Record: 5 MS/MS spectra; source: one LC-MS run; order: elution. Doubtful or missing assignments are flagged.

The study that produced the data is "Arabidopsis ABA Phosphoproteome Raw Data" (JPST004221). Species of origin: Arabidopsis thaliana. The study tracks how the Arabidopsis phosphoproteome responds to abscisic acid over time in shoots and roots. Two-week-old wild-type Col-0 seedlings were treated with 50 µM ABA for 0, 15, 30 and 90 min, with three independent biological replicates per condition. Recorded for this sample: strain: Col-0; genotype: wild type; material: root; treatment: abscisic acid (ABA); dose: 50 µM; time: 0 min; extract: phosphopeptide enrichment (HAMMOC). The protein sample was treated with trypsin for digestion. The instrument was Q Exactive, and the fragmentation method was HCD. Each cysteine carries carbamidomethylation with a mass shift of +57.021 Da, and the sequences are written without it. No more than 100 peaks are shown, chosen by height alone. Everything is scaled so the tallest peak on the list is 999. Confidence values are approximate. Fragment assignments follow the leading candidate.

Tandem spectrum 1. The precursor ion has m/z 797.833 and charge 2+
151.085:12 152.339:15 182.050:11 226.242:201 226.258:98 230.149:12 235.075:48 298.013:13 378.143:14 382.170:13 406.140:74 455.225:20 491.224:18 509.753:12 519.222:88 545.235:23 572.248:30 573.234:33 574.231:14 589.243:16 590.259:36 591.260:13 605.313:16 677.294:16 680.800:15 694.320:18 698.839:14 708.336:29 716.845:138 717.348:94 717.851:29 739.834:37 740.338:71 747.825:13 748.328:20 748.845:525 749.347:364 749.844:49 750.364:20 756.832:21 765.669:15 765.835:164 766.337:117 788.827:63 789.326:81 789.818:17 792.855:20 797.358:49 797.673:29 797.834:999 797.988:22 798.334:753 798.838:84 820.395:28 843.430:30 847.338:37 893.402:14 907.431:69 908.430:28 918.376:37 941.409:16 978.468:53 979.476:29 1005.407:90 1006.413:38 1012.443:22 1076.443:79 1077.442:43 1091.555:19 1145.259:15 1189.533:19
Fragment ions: 589.243 [y4]; 847.338 [y7 +GSN]; 918.376 [y8 +A]; 1005.407 [y9 +S]; 1076.443 [y10 +A]; 1189.533 [y11 +L]; 680.800 [y13^2+ +GN]; 235.075 [b2 +M(ox)S]; 406.140 [b4 +GN]; 519.222 [b5 +L]; 590.259 [b6 +A]; 677.294 [b7 +S]; 748.328 [b8 +A]; 605.313 [y5-H3PO4]; 820.395 [y8-H3PO4]; 907.431 [y9-H3PO4]; 941.409 [y9-CH4SO]; 978.468 [y10-H3PO4]; 1012.443 [y10-CH4SO]; 1091.555 [y11-H3PO4]; 455.225 [b5-CH4SO]; 572.248 [b6-H2O]; 573.234 [b6-NH3]; 378.143 [a4]; 748.845 [p-H3PO4^2+]; 765.835 [p-CH4SO^2+]; 788.827 [p-H2O^2+]; 789.326 [p-NH3^2+]; 797.834 [p^2+]; 591.260 [b6 13C]; 749.347 [p-H3PO4^2+ 13C]; 749.844 [p-H3PO4^2+ 13C2]; 766.337 [p-CH4SO^2+ 13C]; 798.334 [p^2+ 13C]; 798.838 [p^2+ 13C2]; 908.430 [y9-H3PO4 13C]; 979.476 [y10-H3PO4 13C]; 1006.413 [y9 13C]; 1077.442 [y10 13C]
Likeliest peptide: M(ox)SGNLASAGSNS(ph)M(ox)KK
Assignment confidence: 0.95
Other contenders: none close
Modifications: oxidation on M1, phosphorylation on S12 and oxidation on M13 | Bonds covered: 7 of 14 | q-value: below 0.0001 | Measured neutral mass: 1593.651 Da

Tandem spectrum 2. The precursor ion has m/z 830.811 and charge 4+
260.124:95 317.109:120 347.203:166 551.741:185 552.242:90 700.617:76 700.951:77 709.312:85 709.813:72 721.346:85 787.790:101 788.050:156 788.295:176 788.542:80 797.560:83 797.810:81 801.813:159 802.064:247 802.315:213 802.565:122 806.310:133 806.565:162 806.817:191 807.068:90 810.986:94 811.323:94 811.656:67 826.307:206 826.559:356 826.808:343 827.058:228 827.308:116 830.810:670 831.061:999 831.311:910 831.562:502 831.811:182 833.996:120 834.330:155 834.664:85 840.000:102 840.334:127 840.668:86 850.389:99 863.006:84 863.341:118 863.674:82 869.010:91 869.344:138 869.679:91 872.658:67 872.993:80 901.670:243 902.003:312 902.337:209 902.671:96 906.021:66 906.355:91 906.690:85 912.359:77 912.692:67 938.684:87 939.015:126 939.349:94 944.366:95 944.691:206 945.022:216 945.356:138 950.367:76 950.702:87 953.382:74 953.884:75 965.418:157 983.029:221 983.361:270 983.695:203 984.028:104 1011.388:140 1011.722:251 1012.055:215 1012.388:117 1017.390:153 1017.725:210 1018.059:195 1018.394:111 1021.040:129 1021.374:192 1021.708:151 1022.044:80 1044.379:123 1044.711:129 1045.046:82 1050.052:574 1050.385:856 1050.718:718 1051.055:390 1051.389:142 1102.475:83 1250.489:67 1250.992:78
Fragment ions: 347.203 [y3 +TAR]; 721.346 [y7]; 850.389 [y8 +E]; 965.418 [y9 +D]; 1102.475 [y10 +H]; 551.741 [y10^2+]; 709.312 [y13^2+ +SVE]; 953.382 [y17^2+]; 700.617 [y19^3+ +GH]; 901.670 [y24^3+]; 944.691 [y25^3+ +E]; 983.029 [y26^3+ +D]; 1021.040 [y27^3+ +N]; 1050.052 [y28^3+ +S]; 787.790 [y28^4+]; 260.124 [b3 +TAS]; 806.310 [p-H3PO4^4+]; 826.307 [p-H2O^4+]; 826.559 [p-NH3^4+]; 830.810 [p^4+]; 317.109 [internal-SND]; 552.242 [y10^2+ 13C]; 700.951 [y19^3+ 13C]; 709.813 [y13^2+ 13C]; 806.565 [p-H3PO4^4+ 13C]; 806.817 [p-H3PO4^4+ 13C2]; 807.068 [p-H3PO4^4+ 13C3]; 826.808 [p-NH3^4+ 13C]; 827.058 [p-NH3^4+ 13C2]; 827.308 [p-NH3^4+ 13C3]; 831.061 [p^4+ 13C]; 831.311 [p^4+ 13C2]; 831.562 [p^4+ 13C3]; 902.003 [y24^3+ 13C]; 902.337 [y24^3+ 13C2]; 902.671 [y24^3+ 13C3]; 945.022 [y25^3+ 13C]; 945.356 [y25^3+ 13C2]; 953.884 [y17^2+ 13C]; 983.361 [y26^3+ 13C]; 983.695 [y26^3+ 13C2]; 984.028 [y26^3+ 13C3]; 1021.374 [y27^3+ 13C]; 1021.708 [y27^3+ 13C2]; 1022.044 [y27^3+ 13C3]; 1050.385 [y28^3+ 13C]; 1050.718 [y28^3+ 13C2]; 1051.055 [y28^3+ 13C3]
Likeliest peptide: TASNDES(ph)SSFDGHDEEDSVEHDESTADTAR
Assignment confidence: 0.35
Other contenders: TASNDESS(ph)SFDGHDEEDSVEHDESTADTAR [0.30]; TASNDESSS(ph)FDGHDEEDSVEHDESTADTAR [0.30]
The doubt is over which residue is modified.
Measured neutral mass: 3319.215 Da

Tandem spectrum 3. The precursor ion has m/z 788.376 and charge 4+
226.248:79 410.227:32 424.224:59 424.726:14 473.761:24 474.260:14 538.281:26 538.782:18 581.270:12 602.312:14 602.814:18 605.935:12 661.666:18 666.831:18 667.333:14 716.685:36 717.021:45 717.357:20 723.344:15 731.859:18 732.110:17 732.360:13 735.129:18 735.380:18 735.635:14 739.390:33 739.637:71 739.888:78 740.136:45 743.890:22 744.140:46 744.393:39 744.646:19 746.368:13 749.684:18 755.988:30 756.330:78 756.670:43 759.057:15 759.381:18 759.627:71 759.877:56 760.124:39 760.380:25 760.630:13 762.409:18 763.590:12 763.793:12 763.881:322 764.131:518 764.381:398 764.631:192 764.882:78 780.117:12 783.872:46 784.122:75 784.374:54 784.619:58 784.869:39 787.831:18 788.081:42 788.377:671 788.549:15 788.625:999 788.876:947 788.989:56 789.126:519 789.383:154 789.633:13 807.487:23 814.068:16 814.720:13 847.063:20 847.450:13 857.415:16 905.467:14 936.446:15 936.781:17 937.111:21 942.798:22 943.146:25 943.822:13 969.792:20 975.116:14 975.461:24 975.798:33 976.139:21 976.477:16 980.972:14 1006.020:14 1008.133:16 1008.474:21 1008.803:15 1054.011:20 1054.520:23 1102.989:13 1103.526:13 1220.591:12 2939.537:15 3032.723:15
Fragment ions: 581.270 [y5]; 905.467 [y8 +PAR]; 1102.989 [y19^2+]; 975.116 [y25^3+]; 1008.133 [y26^3+ +V]; 847.450 [b7]; 424.224 [b7^2+]; 473.761 [b8^2+ +V]; 538.281 [b9^2+ +E]; 602.312 [b10^2+ +Q]; 666.831 [b11^2+ +E]; 857.415 [b22^3+]; 807.487 [y8-H3PO4]; 1054.011 [y19-H3PO4^2+]; 1103.526 [y20-H3PO4^2+]; 1220.591 [y22-H3PO4^2+]; 763.881 [p-H3PO4^4+]; 783.872 [p-H2O^4+]; 784.122 [p-NH3^4+]; 788.377 [p^4+]; 424.726 [b7^2+ 13C]; 474.260 [b8^2+ 13C]; 538.782 [b9^2+ 13C]; 602.814 [b10^2+ 13C]; 667.333 [b11^2+ 13C]; 764.131 [p-H3PO4^4+ 13C]; 764.381 [p-H3PO4^4+ 13C2]; 764.631 [p-H3PO4^4+ 13C3]; 784.374 [p-NH3^4+ 13C]; 784.619 [p-NH3^4+ 13C2]; 784.869 [p-NH3^4+ 13C3]; 788.625 [p^4+ 13C]; 788.876 [p^4+ 13C2]; 789.126 [p^4+ 13C3]; 1008.474 [y26^3+ 13C]; 1008.803 [y26^3+ 13C2]; 1054.520 [y19-H3PO4^2+ 13C]
Likeliest peptide: KVQEQPHVEQESAFSTRPS(ph)PARPVS(ph)AK
Assignment confidence: 0.40
Other contenders: KVQEQPHVEQES(ph)AFSTRPSPARPVS(ph)AK [0.25]; KVQEQPHVEQESAFS(ph)TRPSPARPVS(ph)AK [0.15]; KVQEQPHVEQESAFST(ph)RPSPARPVS(ph)AK [0.10]
The doubt is over which residue is modified.
Measured neutral mass: 3149.475 Da

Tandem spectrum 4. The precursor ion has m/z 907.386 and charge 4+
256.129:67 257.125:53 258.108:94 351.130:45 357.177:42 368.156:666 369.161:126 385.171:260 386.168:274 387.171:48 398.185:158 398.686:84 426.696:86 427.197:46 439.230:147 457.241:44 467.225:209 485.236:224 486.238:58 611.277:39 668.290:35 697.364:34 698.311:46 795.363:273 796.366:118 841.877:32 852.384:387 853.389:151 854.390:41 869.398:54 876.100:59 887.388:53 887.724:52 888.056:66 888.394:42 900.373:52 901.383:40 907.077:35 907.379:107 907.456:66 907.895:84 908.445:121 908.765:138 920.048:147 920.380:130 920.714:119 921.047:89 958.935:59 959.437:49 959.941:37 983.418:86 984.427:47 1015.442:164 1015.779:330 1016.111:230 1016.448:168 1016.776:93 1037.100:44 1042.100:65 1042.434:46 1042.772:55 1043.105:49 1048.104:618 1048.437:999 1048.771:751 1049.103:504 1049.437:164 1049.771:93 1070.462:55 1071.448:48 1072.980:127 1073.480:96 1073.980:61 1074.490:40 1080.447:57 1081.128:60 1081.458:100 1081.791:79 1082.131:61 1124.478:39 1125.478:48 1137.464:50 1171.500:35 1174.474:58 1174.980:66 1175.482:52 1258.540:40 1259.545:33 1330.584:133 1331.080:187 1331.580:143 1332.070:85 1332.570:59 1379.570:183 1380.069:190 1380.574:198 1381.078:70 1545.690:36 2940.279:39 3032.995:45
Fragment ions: 611.277 [y5]; 698.311 [y6 +S]; 795.363 [y7 +P]; 398.185 [y7^2+]; 852.384 [y8 +G]; 426.696 [y8^2+]; 983.418 [y9 +M]; 1070.462 [y10 +S]; 1171.500 [y11 +T]; 1258.540 [y12 +S]; 1545.690 [y15 +SSL]; 841.877 [y16^2+ +H]; 958.935 [y18^2+ +PH]; 1072.980 [y20^2+ +PM]; 1379.570 [y25^2+]; 920.048 [y25^3+]; 1048.104 [y29^3+]; 1081.128 [y30^3+ +V]; 258.108 [b2 +EQ]; 386.168 [b3 +Q]; 485.236 [b4 +V]; 869.398 [b8]; 1015.442 [y19-H2O^2+]; 1330.584 [y25-H3PO4^2+]; 368.156 [b3-H2O]; 467.225 [b4-H2O]; 457.241 [a4]; 256.129 [internal-PSA]; 257.125 [internal-QQ]; 385.171 [internal-PSAE]; 369.161 [b3-H2O 13C]; 387.171 [b3 13C]; 398.686 [y7^2+ 13C]; 427.197 [y8^2+ 13C]; 486.238 [b4 13C]; 796.366 [y7 13C]; 853.389 [y8 13C]; 854.390 [y8 13C2]; 920.380 [y25^3+ 13C]; 920.714 [y25^3+ 13C2]; 921.047 [y25^3+ 13C3]; 959.437 [y18^2+ 13C]; 959.941 [y18^2+ 13C2]; 984.427 [y9 13C]; 1048.437 [y29^3+ 13C]; 1048.771 [y29^3+ 13C2]; 1049.103 [y29^3+ 13C3]; 1073.480 [y20^2+ 13C]; 1073.980 [y20^2+ 13C2]; 1074.490 [y20^2+ 13C3]; 1081.458 [y30^3+ 13C]; 1081.791 [y30^3+ 13C2]; 1082.131 [y30^3+ 13C3]; 1259.545 [y12 13C]; 1331.080 [y25-H3PO4^2+ 13C]; 1331.580 [y25-H3PO4^2+ 13C2]; 1380.069 [y25^2+ 13C]; 1380.574 [y25^2+ 13C2]; 1381.078 [y25^2+ 13C3]
Likeliest peptide: EQQVPSAEPGEYS(ph)PMPHHSSLSTSMGPSSYEGR
Assignment confidence: 0.99
Other contenders: none close
Modifications: phosphorylation on S13 | Bonds covered: 16 of 32 | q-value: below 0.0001 | Measured neutral mass: 3625.515 Da

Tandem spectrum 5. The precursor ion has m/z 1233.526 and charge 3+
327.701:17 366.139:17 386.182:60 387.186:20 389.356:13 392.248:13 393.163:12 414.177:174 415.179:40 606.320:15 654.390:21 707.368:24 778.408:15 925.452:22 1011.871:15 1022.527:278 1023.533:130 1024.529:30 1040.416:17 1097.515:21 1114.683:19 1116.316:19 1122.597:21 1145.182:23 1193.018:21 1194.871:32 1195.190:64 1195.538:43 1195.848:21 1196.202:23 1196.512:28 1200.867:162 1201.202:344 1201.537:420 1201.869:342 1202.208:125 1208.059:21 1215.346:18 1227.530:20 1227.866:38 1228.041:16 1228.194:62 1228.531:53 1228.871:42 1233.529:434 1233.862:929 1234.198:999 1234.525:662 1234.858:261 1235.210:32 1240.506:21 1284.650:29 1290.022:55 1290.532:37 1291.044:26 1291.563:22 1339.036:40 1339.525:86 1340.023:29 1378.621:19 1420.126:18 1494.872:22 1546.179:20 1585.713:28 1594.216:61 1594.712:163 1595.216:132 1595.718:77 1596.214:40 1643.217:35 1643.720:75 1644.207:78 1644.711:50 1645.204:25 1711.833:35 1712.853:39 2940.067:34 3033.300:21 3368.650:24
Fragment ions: 606.320 [y6]; 707.368 [y7 +T]; 778.408 [y8 +A]; 1022.527 [y10 +PF]; 1284.650 [y12 +YV]; 1711.833 [y17]; 1097.515 [y23^2+]; 1643.217 [y32^2+]; 1195.848 [y34^3+ +YH]; 414.177 [b3 +(ac)-AYH]; 1339.036 [b25^2+]; 1594.216 [y32-H3PO4^2+]; 1240.506 [b24-H3PO4^2+]; 1290.022 [b25-H3PO4^2+]; 386.182 [a3]; 1200.867 [p-H3PO4^3+]; 1227.530 [p-H2O^3+]; 1233.529 [p^3+]; 387.186 [a3 13C]; 415.179 [b3 13C]; 1023.533 [y10 13C]; 1024.529 [y10 13C2]; 1201.202 [p-H3PO4^3+ 13C]; 1201.537 [p-H3PO4^3+ 13C2]; 1201.869 [p-H3PO4^3+ 13C3]; 1227.866 [p-H2O^3+ 13C]; 1228.194 [p-H2O^3+ 13C2]; 1228.531 [p-H2O^3+ 13C3]; 1233.862 [p^3+ 13C]; 1234.198 [p^3+ 13C2]; 1234.525 [p^3+ 13C3]; 1290.532 [b25-H3PO4^2+ 13C]; 1291.044 [b25-H3PO4^2+ 13C2]; 1594.712 [y32-H3PO4^2+ 13C]; 1595.216 [y32-H3PO4^2+ 13C2]; 1595.718 [y32-H3PO4^2+ 13C3]; 1643.720 [y32^2+ 13C]
Likeliest peptide: (ac)-AYHPAYTETMS(ph)MGGGSSHGGGQQYVPFATSSGSLR
Assignment confidence: 0.35
Other contenders: (ac)-AYHPAYT(ph)ETMSMGGGSSHGGGQQYVPFATSSGSLR [0.30]; (ac)-AYHPAYTET(ph)MSMGGGSSHGGGQQYVPFATSSGSLR [0.20]
The doubt is over which residue is modified.
Measured neutral mass: 3697.556 Da